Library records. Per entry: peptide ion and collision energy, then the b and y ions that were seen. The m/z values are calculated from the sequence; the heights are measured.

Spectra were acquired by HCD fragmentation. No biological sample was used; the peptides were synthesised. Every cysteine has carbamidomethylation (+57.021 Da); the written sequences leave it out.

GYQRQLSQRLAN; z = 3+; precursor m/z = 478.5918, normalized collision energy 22
133.061	19	y1
204.098	4	y2
221.092	14	b2
317.159	5	b5^2
344.690	5	y6^2
349.151	2	b3
373.701	13	b6^2
401.233	2	y7^2
417.217	9	b7^2
505.252	2	b4
543.312	19	y9^2
559.297	6	b9^2
601.342	19	y5
607.342	100	y10^2
615.839	11	b10^2
633.310	7	b5
651.357	47	b11^2
688.374	31	y6
746.394	3	b6
801.458	3	y7

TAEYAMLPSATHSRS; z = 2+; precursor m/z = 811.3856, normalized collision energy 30
173.092	10	b2
302.135	15	b3
349.183	2	y3
421.709	4	y8^2
465.198	5	b4
478.251	2	y9^2
486.242	2	y4
536.235	10	b5
587.290	3	y5
658.327	2	y6
660.822	2	y12^2
667.276	7	b6
725.343	2	y13^2
745.359	4	y7
780.360	3	b7
842.411	100	y8
955.496	22	y9
1086.536	19	y10
1157.573	15	y11
1320.636	5	y12

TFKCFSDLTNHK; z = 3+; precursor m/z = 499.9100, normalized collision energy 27
147.113	9	y1
249.123	19	b2
250.135	6	y4^2
284.172	22	y2
306.677	23	y5^2
364.190	8	y6^2
377.218	2	b3
386.178	7	b6^2
398.215	14	y3
407.706	8	y7^2
443.692	20	b7^2
481.241	9	y8^2
499.262	66	y4
500.234	100	b8^2
537.249	12	b4
550.758	1	b9^2
561.256	24	y9^2
607.779	6	b10^2
612.346	28	y5
625.303	99	y10^2
676.309	3	b11^2
684.317	10	b5
698.838	29	y11^2
727.373	35	y6
771.349	4	b6
814.405	19	y7
886.376	49	b7
961.474	8	y8
999.460	1	b8
1121.504	12	y9

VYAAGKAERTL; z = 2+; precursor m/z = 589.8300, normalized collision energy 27
263.139	6	b2
334.176	6	b3
387.727	1	y7^2
405.213	2	b4
423.246	4	y8^2
458.764	14	y9^2
473.759	1	b9^2
518.293	1	y4
524.283	1	b10^2
540.296	9	y10^2
589.330	9	y5
590.330	100	b6
717.425	2	y6
774.447	8	y7
845.484	5	y8
916.521	9	y9